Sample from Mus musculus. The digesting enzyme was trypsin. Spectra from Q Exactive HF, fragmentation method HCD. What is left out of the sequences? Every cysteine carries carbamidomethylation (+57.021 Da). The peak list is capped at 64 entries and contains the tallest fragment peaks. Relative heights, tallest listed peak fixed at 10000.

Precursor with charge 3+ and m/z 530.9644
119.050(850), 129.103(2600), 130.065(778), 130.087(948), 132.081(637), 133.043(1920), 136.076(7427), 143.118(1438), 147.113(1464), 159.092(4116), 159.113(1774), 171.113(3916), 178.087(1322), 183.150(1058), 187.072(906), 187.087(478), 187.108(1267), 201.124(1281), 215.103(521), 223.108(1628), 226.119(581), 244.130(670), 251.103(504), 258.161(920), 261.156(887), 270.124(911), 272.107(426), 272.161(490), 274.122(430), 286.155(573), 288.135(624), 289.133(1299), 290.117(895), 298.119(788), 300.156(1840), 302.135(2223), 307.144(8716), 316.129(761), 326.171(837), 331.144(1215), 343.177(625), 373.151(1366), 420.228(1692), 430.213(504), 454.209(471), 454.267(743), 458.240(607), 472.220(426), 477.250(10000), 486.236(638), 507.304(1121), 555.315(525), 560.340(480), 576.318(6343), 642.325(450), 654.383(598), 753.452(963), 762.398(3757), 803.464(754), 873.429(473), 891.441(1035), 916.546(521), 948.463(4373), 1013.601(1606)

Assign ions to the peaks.
129.103 -> y1-H2O, 130.087 -> y1-NH3, 136.076 -> immonium Y, 147.113 -> y1, 223.108 -> a2, 244.130 -> y2-NH3, 251.103 -> b2, 261.156 -> y2, 272.161 -> y5-NH3(2+), 507.304 -> y9(2+), 560.340 -> y5, 803.464 -> y7, 916.546 -> y8, 1013.601 -> y9

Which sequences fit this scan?
YSVDIPLDKTVVNK
Est. probability: 99%
Probably co-isolated: LGEWVGLCK [z=2] - 171.113 -> b2, 300.156 -> b3, 307.144 -> y2, 420.228 -> y3, 477.250 -> y4, 486.236 -> b4, 576.318 -> y5, 642.325 -> b6, 762.398 -> y6, 891.441 -> y7, 948.463 -> y8